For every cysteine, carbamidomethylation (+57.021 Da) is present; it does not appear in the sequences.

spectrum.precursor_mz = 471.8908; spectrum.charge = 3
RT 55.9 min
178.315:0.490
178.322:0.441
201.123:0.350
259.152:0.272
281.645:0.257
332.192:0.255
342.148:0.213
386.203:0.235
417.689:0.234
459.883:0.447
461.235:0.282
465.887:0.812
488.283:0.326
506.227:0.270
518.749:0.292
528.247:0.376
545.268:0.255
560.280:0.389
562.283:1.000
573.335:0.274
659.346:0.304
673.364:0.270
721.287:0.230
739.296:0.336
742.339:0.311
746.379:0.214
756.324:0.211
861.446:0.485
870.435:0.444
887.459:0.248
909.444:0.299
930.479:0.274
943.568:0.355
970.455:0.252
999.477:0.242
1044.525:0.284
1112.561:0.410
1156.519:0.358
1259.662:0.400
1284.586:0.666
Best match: EMVEYSLTEGQK [near certain, 99%]
Precursor mass error: +0.9 ppm; Intensity explained: 49%; Bond coverage: 8 of 11; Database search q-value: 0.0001; Observed mass: 1412.651 Da
Ions assigned: y5 (562.28) | precursor-H2O³⁺ (465.89) | c11 (1284.59) | c10 (1156.52) | SL internal (201.12) | b6 (739.30) | z6 (659.35) | z8 (909.44) | y9-H2O²⁺ (518.75) | y4 (461.24) | z2 (259.15) | c4 (506.23) | y5²⁺ (281.65) | y3 (332.19) | c8 (970.46) | b6-H2O (721.29) | z7 (746.38) | b3-H2O (342.15) | c6 (756.32)

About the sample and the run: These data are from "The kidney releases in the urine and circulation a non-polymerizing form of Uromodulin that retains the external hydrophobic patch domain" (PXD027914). Protein cleavage by trypsin. How were the ions fragmented? By EThcD.